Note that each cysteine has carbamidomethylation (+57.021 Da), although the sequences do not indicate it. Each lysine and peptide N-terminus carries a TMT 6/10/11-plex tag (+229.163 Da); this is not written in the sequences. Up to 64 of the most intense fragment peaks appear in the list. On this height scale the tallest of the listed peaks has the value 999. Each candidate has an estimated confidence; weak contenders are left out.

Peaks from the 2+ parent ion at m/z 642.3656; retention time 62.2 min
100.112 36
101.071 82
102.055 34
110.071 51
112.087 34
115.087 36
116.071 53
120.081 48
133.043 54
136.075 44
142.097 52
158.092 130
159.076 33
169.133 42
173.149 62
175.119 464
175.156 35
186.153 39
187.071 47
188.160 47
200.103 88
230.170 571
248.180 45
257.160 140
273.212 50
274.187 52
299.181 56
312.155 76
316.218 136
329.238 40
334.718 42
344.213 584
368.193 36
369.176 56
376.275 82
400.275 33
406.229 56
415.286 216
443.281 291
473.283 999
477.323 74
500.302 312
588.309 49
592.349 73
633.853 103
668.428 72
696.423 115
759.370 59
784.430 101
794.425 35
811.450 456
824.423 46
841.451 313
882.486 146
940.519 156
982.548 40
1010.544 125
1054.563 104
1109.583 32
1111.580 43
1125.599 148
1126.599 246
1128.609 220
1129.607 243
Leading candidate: NVGPVDAQVR [almost certain, 99%]
Formula: C52[13C]4H95N16[15N]O17 | Theoretical neutral mass: 1282.7196 Da | Backbone bonds with an ion: 8 of 9 | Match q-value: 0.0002 | Protein: DnaJ homolog subfamily C member 24 (Dnajc24, Q91ZF0) | Protein positions: 88-97 | Protein's organism: Mus musculus | Observed mass: 1282.717 Da
Matched peaks: 473.283 = y4, 344.213 = b1, 230.170 = whole tag, 175.119 = y1, 811.450 = b6, 841.451 = y8, 500.302 = b3, 443.281 = b2, 415.286 = a2, 940.519 = y9, 882.486 = b7, 257.160 = y2-NH3, 316.218 = a1, 158.092 = y1-NH3, 1010.544 = b8, 696.423 = b5, 633.853 = precursor-NH3²⁺, 784.430 = y7, 200.103 = AQ internal, 101.071 = immonium Q, 312.155 = PVD internal, 668.428 = a5, 369.176 = GPVD internal, 274.187 = y2, 588.309 = y5, 187.071 = DA internal, 824.423 = y8-NH3, 982.548 = a8, 794.425 = b6-NH3, 112.087 = immonium R-NH3, 159.076 = DA-CO internal

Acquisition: The biological material was derived from Mus musculus. The sample: material: primary lung fibroblasts; tmt channels: control, hypoosmotic, hyperosmotic, low temperature, high temperature (duplicates) mixed in one run. The peptides come from proteins digested with trypsin. The mass spectrometer used was Q Exactive, with HCD as the fragmentation method.